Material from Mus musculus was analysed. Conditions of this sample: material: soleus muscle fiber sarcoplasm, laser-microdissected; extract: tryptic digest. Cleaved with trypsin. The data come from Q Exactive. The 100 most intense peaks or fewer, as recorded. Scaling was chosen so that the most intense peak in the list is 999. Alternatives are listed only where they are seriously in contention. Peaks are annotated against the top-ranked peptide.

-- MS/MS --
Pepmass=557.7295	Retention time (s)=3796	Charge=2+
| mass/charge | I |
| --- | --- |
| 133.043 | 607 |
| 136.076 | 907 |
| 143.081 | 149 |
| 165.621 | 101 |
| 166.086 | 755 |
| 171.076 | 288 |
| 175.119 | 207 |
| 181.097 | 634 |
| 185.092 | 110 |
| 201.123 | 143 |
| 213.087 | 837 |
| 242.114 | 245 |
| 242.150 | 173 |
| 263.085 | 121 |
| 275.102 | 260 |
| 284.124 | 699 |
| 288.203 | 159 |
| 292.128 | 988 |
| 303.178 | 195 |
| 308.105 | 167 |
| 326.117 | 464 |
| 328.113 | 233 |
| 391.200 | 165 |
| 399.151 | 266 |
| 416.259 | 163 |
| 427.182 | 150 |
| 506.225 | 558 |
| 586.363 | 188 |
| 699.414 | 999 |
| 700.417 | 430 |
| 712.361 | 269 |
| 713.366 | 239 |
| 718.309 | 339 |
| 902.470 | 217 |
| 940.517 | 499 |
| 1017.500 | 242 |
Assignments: 166.086 (y1+ +F) | 326.117 (y2+ +C[Carbamidomethyl]) | 292.128 (b2+ +YQ) | 391.200 (b3+ +V) | 506.225 (b4+ +D) | 718.309 (b6+ +PD) | 308.105 (y2-H2O+) | 275.102 (b2-NH3+) | 284.124 (int. PDA) | 328.113 (int. DPD) | 399.151 (int. DPDA) | 427.182 (int. VDPD) | 133.043 (imm(C(cam))) | 136.076 (imm(Y))
Candidate: YQVDPDAC[Carbamidomethyl]F
Chance of being right: 0.99
Modified residues: carbamidomethylation on C8; Molecular formula: C49H67N11O17S; Monoisotopic mass: 1113.4437 Da; Mass error: +0.7 ppm; Explained intensity: 50%; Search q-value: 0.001; Organism: Mus musculus; Neutral mass: 1113.444 Da; Peptide ends: one end was not made by the enzyme; Stretches of unproven order: Y1-Q2, P5-D6